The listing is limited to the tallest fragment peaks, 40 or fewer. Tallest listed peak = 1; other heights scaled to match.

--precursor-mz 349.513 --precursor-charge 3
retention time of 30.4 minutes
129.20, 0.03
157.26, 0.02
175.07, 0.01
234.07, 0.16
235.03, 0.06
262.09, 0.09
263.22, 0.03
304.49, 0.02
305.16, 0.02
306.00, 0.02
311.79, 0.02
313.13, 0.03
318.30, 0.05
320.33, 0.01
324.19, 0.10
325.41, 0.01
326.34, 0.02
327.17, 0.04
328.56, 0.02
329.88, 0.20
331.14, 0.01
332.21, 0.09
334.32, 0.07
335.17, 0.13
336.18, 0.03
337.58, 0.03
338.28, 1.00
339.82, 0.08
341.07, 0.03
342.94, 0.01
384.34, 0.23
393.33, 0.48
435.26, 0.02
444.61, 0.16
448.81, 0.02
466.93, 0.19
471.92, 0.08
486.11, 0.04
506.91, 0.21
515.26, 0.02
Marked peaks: 335.17 [y(3)+ +TSK]; 393.33 [y(7)++]; 466.93 [y(8)++ +F]; 262.09 [b(2)+ +NF]; 384.34 [y(7)-H2O++]; 234.07 [y(2)+ or a(2)+]
Best match: NFEHAITSK
Confidence in the match: 95%
Elemental formula: C46H71N13O15
Monoisotopic mass: 1045.5193 Da
Explained intensity: 33%
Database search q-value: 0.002
From protein: O-succinylhomoserine sulfhydrylase (HNR31_001906, A0A7V9Z6W7)
Position in protein: 141-149
Taxon: Thermaerobacillus caldiproteolyticus
Order not shown by the fragments: E3-I6, T7-K9

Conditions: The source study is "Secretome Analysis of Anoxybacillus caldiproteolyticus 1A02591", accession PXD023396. The specimen is from Thermaerobacillus caldiproteolyticus. Cleavage enzyme: trypsin. Fragmentation: CID; instrument: LTQ Orbitrap Elite. Fragment masses are of low resolution, good to about 0.5 m/z.